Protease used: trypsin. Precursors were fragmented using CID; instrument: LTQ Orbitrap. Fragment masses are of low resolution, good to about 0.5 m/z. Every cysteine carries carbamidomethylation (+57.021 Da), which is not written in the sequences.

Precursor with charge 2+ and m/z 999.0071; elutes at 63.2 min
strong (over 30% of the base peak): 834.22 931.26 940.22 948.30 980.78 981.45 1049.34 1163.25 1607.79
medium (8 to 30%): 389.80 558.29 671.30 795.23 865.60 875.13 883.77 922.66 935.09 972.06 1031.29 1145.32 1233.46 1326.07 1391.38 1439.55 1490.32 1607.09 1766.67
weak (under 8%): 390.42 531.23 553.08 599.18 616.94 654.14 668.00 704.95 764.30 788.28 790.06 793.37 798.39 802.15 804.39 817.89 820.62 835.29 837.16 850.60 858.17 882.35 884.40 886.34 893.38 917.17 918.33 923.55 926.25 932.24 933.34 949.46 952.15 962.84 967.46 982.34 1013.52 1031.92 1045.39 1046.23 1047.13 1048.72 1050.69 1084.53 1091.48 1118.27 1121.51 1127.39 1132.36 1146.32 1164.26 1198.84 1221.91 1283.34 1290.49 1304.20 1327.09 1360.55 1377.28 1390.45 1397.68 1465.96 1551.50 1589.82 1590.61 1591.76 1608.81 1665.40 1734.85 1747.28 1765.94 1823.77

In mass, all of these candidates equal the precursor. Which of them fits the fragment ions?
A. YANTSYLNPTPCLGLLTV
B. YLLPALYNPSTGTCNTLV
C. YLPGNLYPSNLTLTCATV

Chosen: B (YLLPALYNPSTGTCNTLV).

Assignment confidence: confident, 99%
Matched peaks: 834.22 (b7), 931.26 (b8-NH3), 1163.25 (y11), 948.30 (b8), 1049.34 (y10), 1607.79 (y15), 671.30 (b6), 558.29 (b5), 1439.55 (y13), 1766.67 (b16), 1233.46 (b11), 1031.29 (y10-H2O), 389.80 (b3), 1145.32 (y11-H2O), 1391.38 (b13), 1045.39 (b9), 1132.36 (b10), 1551.50 (b14), 1590.61 (y15-NH3), 932.24 (b8-NH3 13C), 949.46 (b8 13C), 764.30 (y7), 835.29 (b7 13C), 1290.49 (b12), 1591.76 (y15-NH3 13C), 1608.81 (y15 13C), 1046.23 (b9 13C), 1164.26 (y11 13C)